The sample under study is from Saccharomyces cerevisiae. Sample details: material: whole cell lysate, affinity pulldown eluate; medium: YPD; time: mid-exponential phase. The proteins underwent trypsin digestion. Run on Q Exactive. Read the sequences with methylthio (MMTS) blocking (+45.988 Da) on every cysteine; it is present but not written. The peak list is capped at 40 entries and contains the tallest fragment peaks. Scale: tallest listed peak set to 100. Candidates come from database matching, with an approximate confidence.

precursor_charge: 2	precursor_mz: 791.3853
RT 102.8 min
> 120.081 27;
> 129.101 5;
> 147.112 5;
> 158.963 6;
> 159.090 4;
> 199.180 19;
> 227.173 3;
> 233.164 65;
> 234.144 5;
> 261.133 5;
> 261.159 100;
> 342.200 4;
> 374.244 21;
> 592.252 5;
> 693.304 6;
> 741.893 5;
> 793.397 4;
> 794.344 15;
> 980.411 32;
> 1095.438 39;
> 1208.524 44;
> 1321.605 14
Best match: LFIIDGETTNDESK
Certainty: 99%
Modified residues: none | Chemical formula: C68H108N16O27 | Monoisotopic mass: 1580.7570 Da | Precursor error: -0.6 ppm | Matched intensity: 95% | Bonds covered: 9 of 13 | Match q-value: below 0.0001 | From protein: Sulfite reductase [NADPH] flavoprotein component (MET10, P39692) | Species: Saccharomyces cerevisiae | Order not fixed by the main ion series: L1-F2, G6-E7, N10-E12
Interpreted peaks: 120.081 imm F | 129.101 y1-H2O | 147.112 y1 | 199.180 internal-II-CO | 227.173 internal-II | 233.164 a2 | 234.144 y2 | 261.159 b2 | 342.200 internal-IID | 374.244 b3 | 592.252 y5 | 693.304 y6 | 794.344 y7 | 980.411 y9 | 1095.438 y10 | 1208.524 y11 | 1321.605 y12